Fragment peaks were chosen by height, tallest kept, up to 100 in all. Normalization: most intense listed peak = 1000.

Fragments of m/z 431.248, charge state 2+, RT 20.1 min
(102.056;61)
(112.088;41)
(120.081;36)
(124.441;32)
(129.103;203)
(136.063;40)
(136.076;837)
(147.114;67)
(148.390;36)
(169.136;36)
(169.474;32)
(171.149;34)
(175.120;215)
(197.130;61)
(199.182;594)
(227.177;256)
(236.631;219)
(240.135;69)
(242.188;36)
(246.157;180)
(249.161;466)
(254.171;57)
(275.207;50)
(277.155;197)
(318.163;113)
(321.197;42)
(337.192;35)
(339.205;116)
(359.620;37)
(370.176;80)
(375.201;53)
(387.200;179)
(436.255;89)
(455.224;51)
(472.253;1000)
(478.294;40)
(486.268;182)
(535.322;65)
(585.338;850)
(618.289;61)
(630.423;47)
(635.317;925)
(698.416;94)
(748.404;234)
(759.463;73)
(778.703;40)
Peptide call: LLYPEAR
Probability correct: 0.99
Alternatives: none found
Mods: none
Explained intensity: 67%
Bond coverage: 6 of 6
Measured neutral mass: 860.481 Da
Residues the ladder does not order: none
Assignments: y1 = 175.120 | y2 = 246.157 | y3 = 375.201 | y4 = 472.253 | y4^2 = 236.631 | y5 = 635.317 | y5^2 = 318.163 | y6 = 748.404 | b2 = 227.177 | y4-NH3 = 455.224 | y5-NH3 = 618.289 | a2 = 199.182 | int LY-CO = 249.161 | int LY = 277.155 | imm. E = 102.056 | imm. R-NH3 = 112.088 | imm. Y = 136.076

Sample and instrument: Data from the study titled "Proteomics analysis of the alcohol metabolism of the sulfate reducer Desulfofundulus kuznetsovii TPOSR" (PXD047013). The sample was sourced from Desulfofundulus sp. TPOSR. Conditions of this sample: strain: TPOSR (DSM 110707); genome: GCF_011393055.1; material: cells; treatment: lactate (20 mM) as electron donor; time: mid-exponential phase. Peptides were generated by digestion with trypsin. MS/MS on Orbitrap Exploris 480, fragmentation by HCD.